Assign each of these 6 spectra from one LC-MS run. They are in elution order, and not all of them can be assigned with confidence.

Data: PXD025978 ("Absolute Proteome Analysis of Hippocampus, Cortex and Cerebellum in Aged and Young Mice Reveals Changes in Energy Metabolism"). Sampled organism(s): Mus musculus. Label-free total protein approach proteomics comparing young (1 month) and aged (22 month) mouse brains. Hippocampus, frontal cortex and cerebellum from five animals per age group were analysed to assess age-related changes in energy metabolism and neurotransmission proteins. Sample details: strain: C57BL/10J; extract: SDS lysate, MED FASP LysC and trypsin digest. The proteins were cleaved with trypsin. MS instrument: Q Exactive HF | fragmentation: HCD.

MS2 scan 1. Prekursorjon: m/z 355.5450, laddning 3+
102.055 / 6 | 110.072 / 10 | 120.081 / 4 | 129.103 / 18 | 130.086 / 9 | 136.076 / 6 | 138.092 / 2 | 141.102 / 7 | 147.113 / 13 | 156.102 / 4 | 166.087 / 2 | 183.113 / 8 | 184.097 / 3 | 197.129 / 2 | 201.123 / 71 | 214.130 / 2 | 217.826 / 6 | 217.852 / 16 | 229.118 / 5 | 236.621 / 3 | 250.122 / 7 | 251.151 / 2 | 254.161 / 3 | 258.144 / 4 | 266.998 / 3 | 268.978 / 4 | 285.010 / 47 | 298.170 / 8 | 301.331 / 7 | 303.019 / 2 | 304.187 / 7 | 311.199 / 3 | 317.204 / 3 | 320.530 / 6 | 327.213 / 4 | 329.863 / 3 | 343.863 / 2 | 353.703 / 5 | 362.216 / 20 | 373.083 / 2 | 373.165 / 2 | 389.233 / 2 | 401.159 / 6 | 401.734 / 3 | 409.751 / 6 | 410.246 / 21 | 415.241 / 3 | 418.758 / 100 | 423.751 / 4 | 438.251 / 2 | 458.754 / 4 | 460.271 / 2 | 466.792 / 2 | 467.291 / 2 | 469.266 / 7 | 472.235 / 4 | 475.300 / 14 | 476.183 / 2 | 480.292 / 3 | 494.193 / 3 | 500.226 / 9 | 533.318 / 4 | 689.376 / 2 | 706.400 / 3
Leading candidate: DLLYRRTK 0.80
Assigned peaks:
102.055 / 6 <unknown> | 110.072 / 10 <unknown> | 120.081 / 4 <unknown> | 129.103 / 18 <y1-H2O> | 130.086 / 9 <y1-NH3> | 136.076 / 6 <Imm-Y> | 138.092 / 2 <unknown> | 141.102 / 7 <unknown> | 147.113 / 13 <y1> | 156.102 / 4 <unknown> | 166.087 / 2 <unknown> | 183.113 / 8 <unknown> | 184.097 / 3 <unknown> | 197.129 / 2 <unknown> | 201.123 / 71 <a2> | 214.130 / 2 <unknown> | 217.826 / 6 <unknown> | 217.852 / 16 <unknown> | 229.118 / 5 <b2> | 236.621 / 3 <unknown> | 250.122 / 7 <unknown> | 251.151 / 2 <unknown> | 254.161 / 3 <unknown> | 258.144 / 4 <unknown> | 266.998 / 3 <unknown> | 268.978 / 4 <unknown> | 285.010 / 47 <unknown> | 298.170 / 8 <unknown> | 301.331 / 7 <unknown> | 303.019 / 2 <unknown> | 304.187 / 7 <unknown> | 311.199 / 3 <unknown> | 317.204 / 3 <y7+++> | 320.530 / 6 <unknown> | 327.213 / 4 <unknown> | 329.863 / 3 <unknown> | 343.863 / 2 <unknown> | 353.703 / 5 <y5-NH3++> | 362.216 / 20 <y5++> | 373.083 / 2 <unknown> | 373.165 / 2 <unknown> | 389.233 / 2 <unknown> | 401.159 / 6 <unknown> | 401.734 / 3 <unknown> | 409.751 / 6 <y6-H2O++> | 410.246 / 21 <y6-NH3++> | 415.241 / 3 <unknown> | 418.758 / 100 <y6++> | 423.751 / 4 <unknown> | 438.251 / 2 <unknown> | 458.754 / 4 <unknown> | 460.271 / 2 <unknown> | 466.792 / 2 <y7-NH3++> | 467.291 / 2 <y7-NH3++ isotope> | 469.266 / 7 <unknown> | 472.235 / 4 <unknown> | 475.300 / 14 <y7++> | 476.183 / 2 <unknown> | 480.292 / 3 <unknown> | 494.193 / 3 <unknown> | 500.226 / 9 <unknown> | 533.318 / 4 <unknown> | 689.376 / 2 <unknown> | 706.400 / 3 <y5-NH3>

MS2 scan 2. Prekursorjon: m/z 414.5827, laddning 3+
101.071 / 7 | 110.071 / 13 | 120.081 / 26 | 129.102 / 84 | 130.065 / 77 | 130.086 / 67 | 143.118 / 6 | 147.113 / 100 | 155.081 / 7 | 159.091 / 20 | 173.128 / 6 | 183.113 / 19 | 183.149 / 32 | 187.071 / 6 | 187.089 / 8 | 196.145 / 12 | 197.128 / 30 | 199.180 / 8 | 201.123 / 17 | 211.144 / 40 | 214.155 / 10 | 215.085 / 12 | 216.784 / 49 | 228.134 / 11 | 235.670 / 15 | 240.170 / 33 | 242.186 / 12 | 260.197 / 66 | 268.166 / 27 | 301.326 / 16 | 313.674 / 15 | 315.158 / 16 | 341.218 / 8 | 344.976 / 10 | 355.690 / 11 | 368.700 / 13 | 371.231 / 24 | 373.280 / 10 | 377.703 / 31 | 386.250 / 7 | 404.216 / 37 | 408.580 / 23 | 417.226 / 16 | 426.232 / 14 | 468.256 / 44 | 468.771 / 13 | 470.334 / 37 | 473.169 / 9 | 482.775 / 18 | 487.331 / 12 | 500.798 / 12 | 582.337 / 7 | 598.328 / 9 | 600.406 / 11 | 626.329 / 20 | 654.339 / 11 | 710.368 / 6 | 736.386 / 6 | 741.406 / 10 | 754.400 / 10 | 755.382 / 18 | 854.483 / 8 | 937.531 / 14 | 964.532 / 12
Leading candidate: not identified

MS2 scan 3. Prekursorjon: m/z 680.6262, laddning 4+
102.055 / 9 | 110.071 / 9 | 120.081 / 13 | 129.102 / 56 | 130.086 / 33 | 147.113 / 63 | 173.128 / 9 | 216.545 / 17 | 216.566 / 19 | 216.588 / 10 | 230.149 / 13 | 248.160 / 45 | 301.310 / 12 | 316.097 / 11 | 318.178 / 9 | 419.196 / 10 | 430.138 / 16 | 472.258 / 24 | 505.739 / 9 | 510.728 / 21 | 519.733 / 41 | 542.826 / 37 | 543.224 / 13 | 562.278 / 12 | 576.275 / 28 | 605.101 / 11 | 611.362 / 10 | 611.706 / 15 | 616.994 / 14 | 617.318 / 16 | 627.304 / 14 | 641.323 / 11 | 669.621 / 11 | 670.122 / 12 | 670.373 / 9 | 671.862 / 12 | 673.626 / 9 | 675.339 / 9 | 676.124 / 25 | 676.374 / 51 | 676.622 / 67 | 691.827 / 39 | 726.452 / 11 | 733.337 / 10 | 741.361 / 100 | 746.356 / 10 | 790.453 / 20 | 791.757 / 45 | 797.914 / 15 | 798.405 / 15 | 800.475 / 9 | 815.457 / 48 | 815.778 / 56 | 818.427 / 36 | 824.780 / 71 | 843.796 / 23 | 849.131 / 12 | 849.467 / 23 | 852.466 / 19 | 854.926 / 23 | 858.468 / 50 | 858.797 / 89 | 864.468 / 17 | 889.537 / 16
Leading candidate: no confident match

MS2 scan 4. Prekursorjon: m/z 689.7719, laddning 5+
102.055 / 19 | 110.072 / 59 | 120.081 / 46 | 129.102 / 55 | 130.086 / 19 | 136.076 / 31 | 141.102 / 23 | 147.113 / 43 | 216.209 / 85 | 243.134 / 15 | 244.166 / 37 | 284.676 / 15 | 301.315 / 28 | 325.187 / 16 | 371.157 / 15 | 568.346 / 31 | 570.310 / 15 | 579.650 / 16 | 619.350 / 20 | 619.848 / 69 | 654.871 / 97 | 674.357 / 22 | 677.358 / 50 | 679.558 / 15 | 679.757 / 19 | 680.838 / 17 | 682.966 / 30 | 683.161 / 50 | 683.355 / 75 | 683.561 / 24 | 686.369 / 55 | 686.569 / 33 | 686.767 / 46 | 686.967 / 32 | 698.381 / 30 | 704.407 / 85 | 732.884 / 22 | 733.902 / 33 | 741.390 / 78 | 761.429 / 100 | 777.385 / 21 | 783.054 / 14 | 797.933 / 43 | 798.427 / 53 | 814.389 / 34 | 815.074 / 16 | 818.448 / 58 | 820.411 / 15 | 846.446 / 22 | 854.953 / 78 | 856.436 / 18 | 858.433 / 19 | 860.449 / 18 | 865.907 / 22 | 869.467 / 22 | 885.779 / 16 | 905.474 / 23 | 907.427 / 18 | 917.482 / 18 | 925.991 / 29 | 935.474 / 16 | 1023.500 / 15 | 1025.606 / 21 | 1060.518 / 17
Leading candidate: none found

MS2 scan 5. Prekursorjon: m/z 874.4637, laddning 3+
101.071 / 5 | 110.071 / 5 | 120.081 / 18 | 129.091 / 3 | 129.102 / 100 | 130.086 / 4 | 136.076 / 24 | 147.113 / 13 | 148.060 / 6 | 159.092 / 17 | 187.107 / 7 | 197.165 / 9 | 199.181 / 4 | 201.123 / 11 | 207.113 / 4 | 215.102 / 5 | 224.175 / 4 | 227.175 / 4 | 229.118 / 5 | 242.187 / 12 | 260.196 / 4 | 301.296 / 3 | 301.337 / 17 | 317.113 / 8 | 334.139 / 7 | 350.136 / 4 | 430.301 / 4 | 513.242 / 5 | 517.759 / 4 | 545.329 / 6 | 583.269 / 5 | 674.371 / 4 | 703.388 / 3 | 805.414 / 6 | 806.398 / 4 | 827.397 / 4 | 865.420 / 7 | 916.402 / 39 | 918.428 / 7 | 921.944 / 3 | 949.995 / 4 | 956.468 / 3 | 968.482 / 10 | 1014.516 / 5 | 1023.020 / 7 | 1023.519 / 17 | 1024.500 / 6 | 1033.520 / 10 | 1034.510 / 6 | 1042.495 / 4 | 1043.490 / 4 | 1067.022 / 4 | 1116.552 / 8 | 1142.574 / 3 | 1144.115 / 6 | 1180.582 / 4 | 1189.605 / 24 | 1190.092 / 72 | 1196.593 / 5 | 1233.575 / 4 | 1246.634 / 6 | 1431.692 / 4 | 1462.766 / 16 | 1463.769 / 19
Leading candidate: not identified
Seems to contain ions of: GGRIVNDDQSFYADIYMEDGLIK, charge 3, m/z 873.75; its peaks: 147.113 = y1 | 260.196 = y2 | 430.301 = y4 | 545.329 = y5 | 674.371 = y6 | 805.414 = y7 | 827.397 = b8 | 968.482 = y8 | 1042.495 = b10 | 1196.593 = y10

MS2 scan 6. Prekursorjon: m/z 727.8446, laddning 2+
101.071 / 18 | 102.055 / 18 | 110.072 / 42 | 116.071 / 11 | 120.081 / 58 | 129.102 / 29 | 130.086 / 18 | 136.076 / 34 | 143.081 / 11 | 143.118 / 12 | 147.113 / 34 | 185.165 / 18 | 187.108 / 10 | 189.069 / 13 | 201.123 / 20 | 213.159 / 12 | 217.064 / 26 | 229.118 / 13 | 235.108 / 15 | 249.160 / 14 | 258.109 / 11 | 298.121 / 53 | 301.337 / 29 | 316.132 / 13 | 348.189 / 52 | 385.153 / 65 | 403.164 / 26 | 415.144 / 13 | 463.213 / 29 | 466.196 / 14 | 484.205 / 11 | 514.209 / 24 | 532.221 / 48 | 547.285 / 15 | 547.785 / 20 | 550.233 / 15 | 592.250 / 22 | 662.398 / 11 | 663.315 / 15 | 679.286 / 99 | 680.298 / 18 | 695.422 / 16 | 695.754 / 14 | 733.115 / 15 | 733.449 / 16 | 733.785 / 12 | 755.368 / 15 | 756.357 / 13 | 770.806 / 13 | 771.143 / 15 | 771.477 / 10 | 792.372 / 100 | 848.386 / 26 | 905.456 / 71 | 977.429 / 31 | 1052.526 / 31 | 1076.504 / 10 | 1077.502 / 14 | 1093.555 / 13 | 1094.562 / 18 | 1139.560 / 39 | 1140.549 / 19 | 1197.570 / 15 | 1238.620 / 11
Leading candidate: unassigned